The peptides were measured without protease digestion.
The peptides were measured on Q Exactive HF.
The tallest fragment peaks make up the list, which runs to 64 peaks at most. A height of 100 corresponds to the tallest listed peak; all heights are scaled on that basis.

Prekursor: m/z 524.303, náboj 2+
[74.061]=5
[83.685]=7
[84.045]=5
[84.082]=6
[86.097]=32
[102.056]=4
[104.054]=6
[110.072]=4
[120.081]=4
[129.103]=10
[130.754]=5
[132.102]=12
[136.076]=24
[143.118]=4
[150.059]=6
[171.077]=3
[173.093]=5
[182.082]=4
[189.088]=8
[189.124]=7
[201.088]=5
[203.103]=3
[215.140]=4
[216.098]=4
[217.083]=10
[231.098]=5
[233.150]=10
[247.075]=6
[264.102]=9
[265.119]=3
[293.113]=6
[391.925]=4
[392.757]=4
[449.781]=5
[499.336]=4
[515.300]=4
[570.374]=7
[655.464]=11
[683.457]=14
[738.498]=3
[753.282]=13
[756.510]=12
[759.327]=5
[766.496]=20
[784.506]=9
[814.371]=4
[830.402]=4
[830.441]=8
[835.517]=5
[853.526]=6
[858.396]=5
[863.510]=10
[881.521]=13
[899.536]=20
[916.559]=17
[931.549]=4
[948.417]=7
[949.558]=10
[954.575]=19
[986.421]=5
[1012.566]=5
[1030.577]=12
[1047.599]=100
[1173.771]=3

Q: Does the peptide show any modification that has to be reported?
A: None.

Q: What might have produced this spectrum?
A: IRTKALTNM, 99%

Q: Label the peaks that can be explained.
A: 74.061 immonium T; 84.082 immonium K-NH3; 86.097 immonium L/I; 104.054 immonium M; 150.059 y1; 247.075 y2-NH3; 264.102 y2; 392.757 b7^2; 449.781 b8^2; 499.336 b4; 515.300 p-H2O^2; 570.374 b5; 655.464 a6; 683.457 b6; 756.510 a7; 766.496 b7-H2O; 784.506 b7; 881.521 b8-NH3; 1047.599 p

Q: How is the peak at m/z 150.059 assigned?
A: At m/z 150.059 the ion is y1, which denotes the last residue (M), charge 1+.

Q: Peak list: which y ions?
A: y1 and y2.